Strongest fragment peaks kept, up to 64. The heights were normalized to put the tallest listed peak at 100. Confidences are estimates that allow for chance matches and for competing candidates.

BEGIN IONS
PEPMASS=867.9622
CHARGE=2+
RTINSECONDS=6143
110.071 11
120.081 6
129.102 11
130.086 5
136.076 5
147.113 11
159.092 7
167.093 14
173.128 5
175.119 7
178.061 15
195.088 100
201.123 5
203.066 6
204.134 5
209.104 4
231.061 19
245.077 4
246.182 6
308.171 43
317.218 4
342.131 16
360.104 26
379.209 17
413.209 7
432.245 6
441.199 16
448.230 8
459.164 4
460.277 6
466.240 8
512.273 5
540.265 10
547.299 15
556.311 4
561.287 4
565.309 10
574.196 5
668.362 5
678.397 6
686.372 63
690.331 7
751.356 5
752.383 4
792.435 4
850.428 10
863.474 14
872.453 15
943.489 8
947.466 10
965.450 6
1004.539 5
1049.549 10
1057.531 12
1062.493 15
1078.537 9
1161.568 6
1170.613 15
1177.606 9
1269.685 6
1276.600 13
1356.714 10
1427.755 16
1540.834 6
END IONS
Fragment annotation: 110.071 -> imm(H); 129.102 -> y1-H2O; 130.086 -> y1-NH3; 147.113 -> y1; 159.092 -> imm(W); 167.093 -> a2; 195.088 -> b2; 245.077 -> internal-ED; 246.182 -> y2; 308.171 -> b3; 342.131 -> internal-PED; 379.209 -> b4; 441.199 -> internal-PEDV; 448.230 -> b5-H2O; 460.277 -> y4; 466.240 -> b5; 540.265 -> internal-PEDVV; 547.299 -> b6-H2O; 565.309 -> b6; 668.362 -> y6-H2O; 678.397 -> b7; 686.372 -> y6; 792.435 -> b8; 863.474 -> b9; 872.453 -> y7; 943.489 -> y8; 1049.549 -> b10; 1057.531 -> y9; 1170.613 -> y10; 1269.685 -> y11; 1356.714 -> y12; 1427.755 -> y13; 1540.834 -> y14
Candidate sequences:
  GHIASVLNAWPEDVVK	99%
Modified residues: none
Calculated monoisotopic mass: 1733.9101 Da
Mass error: -0.1 ppm
Share of listed intensity explained: 68%
Bonds covered: 12 of 15
Neutral mass: 1733.910 Da

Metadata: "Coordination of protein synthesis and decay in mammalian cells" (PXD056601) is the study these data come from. Species of origin: Mus musculus. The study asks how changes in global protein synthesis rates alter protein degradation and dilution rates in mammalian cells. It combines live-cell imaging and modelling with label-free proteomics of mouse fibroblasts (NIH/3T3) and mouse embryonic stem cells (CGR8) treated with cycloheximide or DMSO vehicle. The digestion used trypsin. MS instrument: Orbitrap Exploris 480 | fragmentation: HCD.